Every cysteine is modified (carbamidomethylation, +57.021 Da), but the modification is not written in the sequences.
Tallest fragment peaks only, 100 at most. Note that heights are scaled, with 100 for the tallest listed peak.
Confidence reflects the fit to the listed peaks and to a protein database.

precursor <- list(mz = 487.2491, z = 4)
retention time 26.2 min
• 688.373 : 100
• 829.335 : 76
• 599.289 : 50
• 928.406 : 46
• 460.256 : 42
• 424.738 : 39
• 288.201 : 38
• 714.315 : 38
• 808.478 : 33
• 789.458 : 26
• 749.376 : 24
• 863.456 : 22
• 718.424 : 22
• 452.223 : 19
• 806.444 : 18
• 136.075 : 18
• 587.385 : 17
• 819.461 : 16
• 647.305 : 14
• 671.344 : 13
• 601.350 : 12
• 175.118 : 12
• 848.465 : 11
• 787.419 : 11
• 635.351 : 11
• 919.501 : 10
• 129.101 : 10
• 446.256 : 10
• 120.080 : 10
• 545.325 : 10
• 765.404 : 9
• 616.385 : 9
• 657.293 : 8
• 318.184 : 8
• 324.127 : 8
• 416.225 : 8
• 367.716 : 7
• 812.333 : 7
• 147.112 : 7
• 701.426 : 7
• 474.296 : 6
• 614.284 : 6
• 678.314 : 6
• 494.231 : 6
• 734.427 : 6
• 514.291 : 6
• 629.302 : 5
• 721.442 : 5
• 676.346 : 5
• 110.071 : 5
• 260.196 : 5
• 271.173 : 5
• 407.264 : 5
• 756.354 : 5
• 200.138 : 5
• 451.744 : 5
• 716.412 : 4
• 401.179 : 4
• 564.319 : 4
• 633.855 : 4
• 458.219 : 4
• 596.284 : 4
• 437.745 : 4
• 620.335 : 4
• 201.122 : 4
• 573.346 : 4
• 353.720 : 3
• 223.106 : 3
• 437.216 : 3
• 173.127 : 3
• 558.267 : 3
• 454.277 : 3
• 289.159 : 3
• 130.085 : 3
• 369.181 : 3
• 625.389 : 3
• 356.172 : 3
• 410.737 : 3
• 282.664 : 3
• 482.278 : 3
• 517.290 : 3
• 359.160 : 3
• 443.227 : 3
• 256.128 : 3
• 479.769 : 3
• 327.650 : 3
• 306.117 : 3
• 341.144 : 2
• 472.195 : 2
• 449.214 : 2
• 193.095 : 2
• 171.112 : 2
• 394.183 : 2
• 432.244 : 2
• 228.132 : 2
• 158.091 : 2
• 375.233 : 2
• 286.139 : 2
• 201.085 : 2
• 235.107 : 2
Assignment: KLGGHAAVNAVVDDFYNR
Confidence in the match: 99%
Elemental formula: C86H132N26O26
Error: -6.8 ppm
Matched intensity: 42%
Bonds covered: 12 of 17
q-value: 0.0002
Source protein: Group 1 truncated hemoglobin (PPAR00522_LOCUS21162, A0A7S0VKG0)
Precursor neutral mass: 1944.967 Da
Order not shown by the fragments: K1-A6
Marked peaks: 175.118 y1, 289.159 y2, 452.223 y3, 599.289 y4, 714.315 y5, 829.335 y6, 928.406 y7, 564.319 b6, 282.664 b6^2+, 635.351 b7, 318.184 b7^2+, 734.427 b8, 367.716 b8^2+, 848.465 b9, 424.738 b9^2+, 919.501 b10, 460.256 b10^2+, 158.091 y1-NH3, 647.305 y11-H2O^2+, 716.412 b8-H2O, 416.225 b9-NH3^2+, 451.744 b10-NH3^2+, 171.112 internal LG, 228.132 internal LGG, 110.071 imm H, 120.080 imm F, 136.075 imm Y

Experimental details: Biological source: Polytomella sp. SAG 198.80. The sample: strain: SAG 198.80; material: cells; medium: HAP medium with acetate (1 gC/L); time: exponential growth phase. Enzymatic digestion was performed using trypsin. Instrument for these spectra: Q Exactive HF.